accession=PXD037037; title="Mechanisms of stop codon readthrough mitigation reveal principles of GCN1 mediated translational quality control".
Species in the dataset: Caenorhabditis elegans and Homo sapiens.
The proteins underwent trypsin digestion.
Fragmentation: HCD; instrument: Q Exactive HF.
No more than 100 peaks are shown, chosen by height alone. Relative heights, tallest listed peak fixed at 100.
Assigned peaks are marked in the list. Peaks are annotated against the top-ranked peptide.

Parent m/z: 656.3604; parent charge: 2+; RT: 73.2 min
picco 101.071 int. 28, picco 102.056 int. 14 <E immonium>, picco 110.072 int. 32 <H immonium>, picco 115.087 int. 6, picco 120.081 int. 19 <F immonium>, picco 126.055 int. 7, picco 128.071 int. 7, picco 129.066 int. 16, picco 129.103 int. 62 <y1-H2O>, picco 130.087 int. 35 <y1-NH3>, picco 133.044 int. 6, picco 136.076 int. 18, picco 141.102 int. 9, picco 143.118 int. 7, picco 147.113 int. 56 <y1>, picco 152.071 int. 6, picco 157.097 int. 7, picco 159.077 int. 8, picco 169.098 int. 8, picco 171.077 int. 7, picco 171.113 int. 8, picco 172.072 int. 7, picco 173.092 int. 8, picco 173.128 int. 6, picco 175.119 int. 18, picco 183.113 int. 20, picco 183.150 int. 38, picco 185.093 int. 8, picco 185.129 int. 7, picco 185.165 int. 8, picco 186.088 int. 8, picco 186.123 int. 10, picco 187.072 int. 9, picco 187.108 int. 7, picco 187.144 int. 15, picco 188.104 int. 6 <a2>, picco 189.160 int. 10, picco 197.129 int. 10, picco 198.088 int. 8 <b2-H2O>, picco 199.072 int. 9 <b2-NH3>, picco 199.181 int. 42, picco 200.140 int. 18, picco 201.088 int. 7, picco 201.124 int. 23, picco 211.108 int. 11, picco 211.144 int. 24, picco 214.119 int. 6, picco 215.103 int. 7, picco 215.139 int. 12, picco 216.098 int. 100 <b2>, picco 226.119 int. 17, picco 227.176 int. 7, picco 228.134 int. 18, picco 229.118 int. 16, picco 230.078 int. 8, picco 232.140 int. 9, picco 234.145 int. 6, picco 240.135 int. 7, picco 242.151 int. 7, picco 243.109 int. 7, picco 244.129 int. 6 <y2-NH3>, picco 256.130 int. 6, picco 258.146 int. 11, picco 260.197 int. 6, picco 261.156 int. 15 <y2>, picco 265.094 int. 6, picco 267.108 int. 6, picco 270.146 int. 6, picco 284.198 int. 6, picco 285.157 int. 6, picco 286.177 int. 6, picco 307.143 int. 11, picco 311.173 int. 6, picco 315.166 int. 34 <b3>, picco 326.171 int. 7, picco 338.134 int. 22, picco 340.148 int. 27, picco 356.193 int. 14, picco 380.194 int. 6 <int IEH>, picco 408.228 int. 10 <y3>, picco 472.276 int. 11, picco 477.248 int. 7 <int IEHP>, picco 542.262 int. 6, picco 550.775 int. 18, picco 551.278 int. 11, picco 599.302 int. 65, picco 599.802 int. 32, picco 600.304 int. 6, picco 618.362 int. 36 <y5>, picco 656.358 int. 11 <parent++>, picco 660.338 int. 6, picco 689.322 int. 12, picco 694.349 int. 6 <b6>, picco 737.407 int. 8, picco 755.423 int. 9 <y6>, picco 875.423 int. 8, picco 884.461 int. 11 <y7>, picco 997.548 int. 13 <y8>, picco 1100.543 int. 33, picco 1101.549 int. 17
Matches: {"TNVIEHPLFNK": "99%"}
Modified residues: none
Chemical formula: C60H94N16O17
Explained intensity: 34%
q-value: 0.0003
Protein: Eukaryotic translation initiation factor 3 subunit B (eif-3.B, Q9XWI6)
Location: 552-562
Protein's organism: Caenorhabditis elegans
Precursor neutral mass: 1310.706 Da
Residues the ladder does not order: T1-N2, P7-L8